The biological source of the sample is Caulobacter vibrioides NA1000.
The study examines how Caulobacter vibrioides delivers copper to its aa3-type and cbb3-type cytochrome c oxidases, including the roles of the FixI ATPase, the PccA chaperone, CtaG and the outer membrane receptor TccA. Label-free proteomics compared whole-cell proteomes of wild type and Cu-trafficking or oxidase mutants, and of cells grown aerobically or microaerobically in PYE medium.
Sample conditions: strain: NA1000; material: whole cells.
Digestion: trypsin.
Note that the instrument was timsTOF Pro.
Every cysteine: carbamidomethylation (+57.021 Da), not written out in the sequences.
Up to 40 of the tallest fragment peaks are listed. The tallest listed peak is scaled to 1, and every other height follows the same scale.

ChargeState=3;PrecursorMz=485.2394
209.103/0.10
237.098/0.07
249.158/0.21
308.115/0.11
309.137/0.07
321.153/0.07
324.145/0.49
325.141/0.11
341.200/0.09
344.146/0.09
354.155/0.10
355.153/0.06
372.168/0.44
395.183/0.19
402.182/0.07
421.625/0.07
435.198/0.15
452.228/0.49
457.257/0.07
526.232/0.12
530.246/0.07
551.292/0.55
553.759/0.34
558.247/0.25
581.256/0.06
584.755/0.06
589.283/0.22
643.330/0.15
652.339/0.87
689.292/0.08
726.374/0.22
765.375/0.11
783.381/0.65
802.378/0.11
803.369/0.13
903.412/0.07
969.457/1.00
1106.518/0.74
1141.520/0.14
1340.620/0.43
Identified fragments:
452.228 → y3
551.292 → y4
652.339 → y5
783.381 → y6
969.457 → y7
1106.518 → y8
553.759 → y8++
589.283 → y9++
1340.620 → y10
802.378 → b6
903.412 → b7
321.153 → y2-NH3
435.198 → y3-NH3
765.375 → y6-H2O
249.158 → a2
209.103 → internal AH
324.145 → internal HW
372.168 → internal YAH
395.183 → internal AHW
558.247 → internal YAHW
Candidate peptides:
#1 LYAHWMTVNYR: 99%
PTMs: none
Monoisotopic mass: 1452.6972 Da
Precursor error: -0.6 ppm
Share of listed intensity explained: 80%
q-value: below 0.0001
Protein match: GDP-mannose 4,6-dehydratase (gmd, O85352)
Residues whose order the peaks leave open: N9-R11